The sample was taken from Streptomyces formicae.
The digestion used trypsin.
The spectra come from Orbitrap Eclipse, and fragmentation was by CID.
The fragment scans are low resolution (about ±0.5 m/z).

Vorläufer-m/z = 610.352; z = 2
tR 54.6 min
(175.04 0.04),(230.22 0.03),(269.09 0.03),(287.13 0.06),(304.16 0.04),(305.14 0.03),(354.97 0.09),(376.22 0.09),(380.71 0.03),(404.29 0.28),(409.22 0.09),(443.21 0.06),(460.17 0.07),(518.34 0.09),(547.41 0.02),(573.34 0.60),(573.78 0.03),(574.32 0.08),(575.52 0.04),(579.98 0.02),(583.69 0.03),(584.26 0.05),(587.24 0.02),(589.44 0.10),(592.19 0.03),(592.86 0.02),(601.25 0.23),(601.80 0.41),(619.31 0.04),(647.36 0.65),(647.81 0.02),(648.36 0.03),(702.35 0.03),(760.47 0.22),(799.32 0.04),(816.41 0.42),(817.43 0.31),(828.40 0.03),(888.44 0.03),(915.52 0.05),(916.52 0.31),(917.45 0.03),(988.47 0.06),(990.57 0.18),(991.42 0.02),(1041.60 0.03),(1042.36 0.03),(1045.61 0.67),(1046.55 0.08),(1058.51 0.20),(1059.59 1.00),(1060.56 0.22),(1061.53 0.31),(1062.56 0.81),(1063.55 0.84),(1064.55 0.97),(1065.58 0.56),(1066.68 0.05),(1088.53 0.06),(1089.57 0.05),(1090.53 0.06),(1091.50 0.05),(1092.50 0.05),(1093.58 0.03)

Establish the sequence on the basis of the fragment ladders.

The precursor, m/z 610.352 with charge state 2+, has neutral mass 1218.689 Da.

y series read C-terminus first; origin at water plus a proton (19.018):
y1 175.04: +156.02 = R
y2 304.16: +129.12 = E
y ion 460.17: +156.01 = a gap that fits R, or G + V (order open)
y ion 573.34: +113.17 = L/I
y ion 702.35: +129.01 = E
y ion 816.41: +114.06 = N
Subtracting the last y ion from MH+: 403.29 = V with the terminal +304.21

b series from the N-terminal end, starting value H+ (1.007):
b1 404.29: +403.28 = V with the terminal +304.21
b2 518.34: +114.05 = N
b3 647.36: +129.02 = E
b4 760.47: +113.11 = L/I
b ion 916.52: +156.05 = a gap that fits R, or G + V (order open)
b ion 1045.61: +129.09 = E
From the last b ion up to MH+ less water: 156.08 = R

What the steps support is (+304.21)-VNEL[gap 156.05]ER; they leave the rest open. Read L as L or I.

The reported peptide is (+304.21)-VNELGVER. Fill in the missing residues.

Gap 156.05 -> GV (156.090)
Total: 1218.689 Da calculated, 1218.689 Da from the precursor.

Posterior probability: 99%
Fragment ions: 1045.61 -> b7, 647.36 -> b3, 573.34 -> y5, 816.41 -> y7, 916.52 -> b6, 404.29 -> b1, 601.25 -> precursor-H2O²⁺, 760.47 -> b4, 376.22 -> a1, 518.34 -> b2, 1046.55 -> b7 isotope, 460.17 -> y4, 443.21 -> y4-NH3, 175.04 -> y1, 619.31 -> a3, 304.16 -> y2, 917.45 -> b6 isotope, 702.35 -> y6